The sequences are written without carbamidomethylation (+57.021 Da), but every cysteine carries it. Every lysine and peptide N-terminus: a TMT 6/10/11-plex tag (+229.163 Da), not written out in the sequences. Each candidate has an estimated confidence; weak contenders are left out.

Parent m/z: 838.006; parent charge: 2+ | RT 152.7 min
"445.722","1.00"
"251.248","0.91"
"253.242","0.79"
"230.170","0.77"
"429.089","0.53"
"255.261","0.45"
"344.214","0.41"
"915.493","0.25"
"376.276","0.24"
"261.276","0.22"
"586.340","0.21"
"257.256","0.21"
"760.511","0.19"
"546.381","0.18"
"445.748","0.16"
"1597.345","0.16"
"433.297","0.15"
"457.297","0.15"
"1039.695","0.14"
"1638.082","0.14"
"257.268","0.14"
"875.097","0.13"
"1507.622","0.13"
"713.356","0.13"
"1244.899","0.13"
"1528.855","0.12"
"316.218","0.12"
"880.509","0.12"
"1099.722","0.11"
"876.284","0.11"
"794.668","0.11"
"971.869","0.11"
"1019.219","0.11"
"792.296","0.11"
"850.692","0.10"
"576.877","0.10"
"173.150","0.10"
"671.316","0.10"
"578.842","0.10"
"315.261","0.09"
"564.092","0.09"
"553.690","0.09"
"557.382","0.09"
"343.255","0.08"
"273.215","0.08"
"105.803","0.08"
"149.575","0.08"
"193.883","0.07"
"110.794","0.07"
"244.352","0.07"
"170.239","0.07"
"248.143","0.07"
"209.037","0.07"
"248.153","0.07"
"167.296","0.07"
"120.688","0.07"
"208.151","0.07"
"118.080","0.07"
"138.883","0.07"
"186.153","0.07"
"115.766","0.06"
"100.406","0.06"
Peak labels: y1 376.276, y2 433.297, y3 546.381, y5 760.511, b1 344.214, b2 457.297, b3 586.340, b6 915.493, a1 316.218, whole tag 230.170
Matches:
#1 NIETLDTILGK: high, 99%
Modified residues: only the fixed ones; Monoisotopic mass: 1673.9969 Da; Source protein: Apolipoprotein Bb, tandem duplicate 2 (A0A3Q2C8H7); Location: 3633-3643; Organism: Cyprinodon variegatus; Measured neutral mass: 1673.997 Da

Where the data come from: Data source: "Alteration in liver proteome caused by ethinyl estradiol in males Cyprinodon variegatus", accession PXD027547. The biological material was derived from Cyprinodon variegatus. The sample: run type: fraction series; material: liver; sex: male; TMT mix: 5 ethinyl estradiol 100 ng/L pools and 5 solvent control (DMSO) pools; time: 7 days exposure. Digest: trypsin. MS/MS acquired on LTQ Orbitrap Elite.